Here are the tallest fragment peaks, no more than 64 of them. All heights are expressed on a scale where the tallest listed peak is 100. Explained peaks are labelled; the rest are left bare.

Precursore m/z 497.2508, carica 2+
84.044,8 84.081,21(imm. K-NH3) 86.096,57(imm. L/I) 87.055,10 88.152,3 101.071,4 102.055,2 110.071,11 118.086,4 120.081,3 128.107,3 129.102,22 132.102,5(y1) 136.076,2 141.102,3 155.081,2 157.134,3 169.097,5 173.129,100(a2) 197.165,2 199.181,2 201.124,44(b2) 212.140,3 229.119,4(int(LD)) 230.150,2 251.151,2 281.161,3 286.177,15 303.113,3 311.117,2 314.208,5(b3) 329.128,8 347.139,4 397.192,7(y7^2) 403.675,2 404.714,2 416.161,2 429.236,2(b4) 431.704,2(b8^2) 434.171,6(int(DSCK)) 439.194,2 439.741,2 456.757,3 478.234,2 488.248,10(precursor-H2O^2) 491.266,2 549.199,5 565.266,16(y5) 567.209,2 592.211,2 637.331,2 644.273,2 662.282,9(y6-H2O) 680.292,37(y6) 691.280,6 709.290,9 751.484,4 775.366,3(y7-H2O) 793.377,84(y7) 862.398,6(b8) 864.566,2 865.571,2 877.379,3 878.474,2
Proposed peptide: SLLDDSCKL, probability 0.98
Formula: C41H72N10O16S
Calculated mass: 992.4848 Da
Bond coverage: 4 of 8
From protein: Low-density lipoprotein receptor-related protein 1B (LRP1B, Q9NZR2)
Protein positions: 4211-4219
Species: Homo sapiens

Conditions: The sample is from Homo sapiens. Sample conditions: run type: fraction series; strain: SK-N-MC expressing HLA-A*02:01; material: cells; health: Ewing sarcoma; treatment: interferon gamma; dose: 100 IU/mL; time: 24 h; extract: HLA class I peptides (bb7.2 immunoprecipitation); fraction: 3. The peptides went into the measurement without being digested by a protease. Fragment spectra were generated by HCD and measured on Orbitrap Fusion.